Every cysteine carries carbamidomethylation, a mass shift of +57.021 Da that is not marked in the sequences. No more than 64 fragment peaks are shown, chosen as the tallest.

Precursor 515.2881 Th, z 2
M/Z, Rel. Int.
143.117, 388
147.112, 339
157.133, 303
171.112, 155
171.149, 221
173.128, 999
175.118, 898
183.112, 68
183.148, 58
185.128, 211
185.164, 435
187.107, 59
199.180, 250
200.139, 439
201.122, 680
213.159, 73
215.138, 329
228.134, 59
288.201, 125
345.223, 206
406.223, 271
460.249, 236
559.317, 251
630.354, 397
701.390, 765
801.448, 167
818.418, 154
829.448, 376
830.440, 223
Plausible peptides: {"SLQAAVDAVR": "very high"}
Chemical formula: C43H76N14O15; Monoisotopic mass: 1028.5615 Da; Precursor error: +0.2 ppm; Backbone bonds with an ion: 7 of 9; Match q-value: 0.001; Observed mass: 1028.562 Da
Peaks accounted for: 173.128 -> a2, 175.118 -> y1, 701.390 -> y7, 201.122 -> b2, 630.354 -> y6, 143.117 -> int AV-CO, 829.448 -> y8, 406.223 -> y8-H2O^2, 559.317 -> y5, 460.249 -> y4, 345.223 -> y3, 171.112 -> int AV, 183.112 -> b2-H2O

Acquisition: Proteins were subjected to digestion with trypsin. Data were collected on Q Exactive HF.